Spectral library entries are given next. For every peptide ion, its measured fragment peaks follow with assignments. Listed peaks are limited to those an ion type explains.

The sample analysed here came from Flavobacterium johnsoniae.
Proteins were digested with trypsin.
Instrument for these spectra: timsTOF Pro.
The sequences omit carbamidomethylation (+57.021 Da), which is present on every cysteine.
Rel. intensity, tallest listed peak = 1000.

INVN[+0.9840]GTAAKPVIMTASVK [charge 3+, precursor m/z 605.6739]
1701.927:1000 [y17]
1488.803:712 [y15]
1587.879:666 [y16]
945.543:559 [y9]
749.425:199 [y7]
228.132:115 [b2]
687.400:115 [y14 2+]
1470.786:89 [y15-H2O]
636.342:86 [y6]
327.198:72 [b3]
842.960:50 [y17-NH3 2+]
1144.670:42 [y11]
853.458:35 [b9-NH3]
658.888:33 [y13 2+]
678.385:33 [y14-H2O 2+]
333.213:21 [y3]
442.224:18 [b4]
Conf.: 98%

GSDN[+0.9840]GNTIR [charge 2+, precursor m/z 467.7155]
675.342:1000 [y6]
790.369:656 [y7]
560.317:637 [y5]
503.295:184 [y4]
389.250:179 [y3]
772.359:139 [y7-H2O]
543.290:50 [y5-NH3]
485.284:29 [y4-H2O]
395.688:29 [y7 2+]
439.204:28 [y8 2+]
773.341:22 [y7-NH3]
375.116:16 [b4]
329.659:14 [y6-NH3 2+]
542.304:14 [y5-H2O]
271.174:14 [y2-NH3]
357.106:14 [b4-H2O]
242.076:11 [b3-H2O]
Conf.: 99%